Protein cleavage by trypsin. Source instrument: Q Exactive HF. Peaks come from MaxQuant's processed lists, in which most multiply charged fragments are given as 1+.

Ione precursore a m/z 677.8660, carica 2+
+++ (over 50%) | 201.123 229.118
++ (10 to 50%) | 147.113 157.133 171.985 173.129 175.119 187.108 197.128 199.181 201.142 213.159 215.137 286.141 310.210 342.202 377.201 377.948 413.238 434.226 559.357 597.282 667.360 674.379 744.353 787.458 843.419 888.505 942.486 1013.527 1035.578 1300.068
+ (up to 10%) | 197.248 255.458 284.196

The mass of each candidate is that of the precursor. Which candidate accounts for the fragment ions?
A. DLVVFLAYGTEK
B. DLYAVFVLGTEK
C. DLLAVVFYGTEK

DLLAVVFYGTEK, choice C. Compare the matched b and y ions: 5 for A, 4 for B and 11 for C.

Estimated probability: 0.99
Peak labels: y1 147.113 | a2 201.123 | b2 229.118 | LAV internal 284.196 | b3 342.202 | y3 377.201 | b4 413.238 | y4 434.226 | y5 597.282 | y6 744.353 | y7 843.419 | y8 942.486 | y9 1013.527